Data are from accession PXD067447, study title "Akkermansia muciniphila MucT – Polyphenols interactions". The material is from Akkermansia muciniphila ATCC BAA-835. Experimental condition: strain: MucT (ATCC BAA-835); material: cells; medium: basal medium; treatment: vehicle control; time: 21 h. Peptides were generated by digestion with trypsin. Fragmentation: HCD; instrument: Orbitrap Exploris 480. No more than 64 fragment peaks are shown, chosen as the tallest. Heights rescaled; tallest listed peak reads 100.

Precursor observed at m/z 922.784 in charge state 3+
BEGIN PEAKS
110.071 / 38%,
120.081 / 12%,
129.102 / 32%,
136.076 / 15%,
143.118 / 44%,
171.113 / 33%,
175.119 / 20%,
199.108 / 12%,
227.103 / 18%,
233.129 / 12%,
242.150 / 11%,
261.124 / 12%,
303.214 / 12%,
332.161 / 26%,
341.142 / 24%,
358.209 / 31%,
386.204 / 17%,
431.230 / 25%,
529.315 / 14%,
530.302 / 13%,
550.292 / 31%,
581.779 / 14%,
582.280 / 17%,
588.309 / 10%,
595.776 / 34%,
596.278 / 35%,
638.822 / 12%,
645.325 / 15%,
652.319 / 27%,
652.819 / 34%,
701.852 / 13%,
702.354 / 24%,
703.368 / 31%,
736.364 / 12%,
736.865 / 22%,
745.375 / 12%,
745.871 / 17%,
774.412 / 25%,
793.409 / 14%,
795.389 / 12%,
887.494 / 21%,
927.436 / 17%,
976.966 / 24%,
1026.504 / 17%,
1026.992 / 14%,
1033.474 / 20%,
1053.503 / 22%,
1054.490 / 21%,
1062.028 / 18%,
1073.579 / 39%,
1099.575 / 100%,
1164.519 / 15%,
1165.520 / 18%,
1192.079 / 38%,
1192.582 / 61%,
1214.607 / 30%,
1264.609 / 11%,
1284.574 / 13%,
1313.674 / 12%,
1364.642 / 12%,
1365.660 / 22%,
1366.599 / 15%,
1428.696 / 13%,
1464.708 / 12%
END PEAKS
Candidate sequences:
  GNRENWPGAAHLVSIMAQMDDNIAR | 0.90
Modifications: none
Chemical formula: C116H184N38O37S2
Monoisotopic mass: 2765.3126 Da
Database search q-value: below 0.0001
From protein: Uncharacterized protein (Amuc_0126, B2ULS6)
Location: 393-417
Organism: Akkermansia muciniphila
Precursor neutral mass: 2765.330 Da
Stretches of unproven order: G1-H11, A17-D20, D21-A24
Peaks accounted for: 110.071 = imm(H); 175.119 = y1; 588.309 = y5; 595.776 = b11²⁺; 596.278 = b11²⁺+i; 652.319 = b12²⁺; 652.819 = b12²⁺+i; 701.852 = b13²⁺; 736.364 = b14-H2O²⁺; 736.865 = b14-NH3²⁺; 745.375 = b14²⁺; 745.871 = b14²⁺+i; 793.409 = b15-NH3²⁺; 1033.474 = y9; 1164.519 = y10; 1165.520 = y10+i; 1364.642 = y12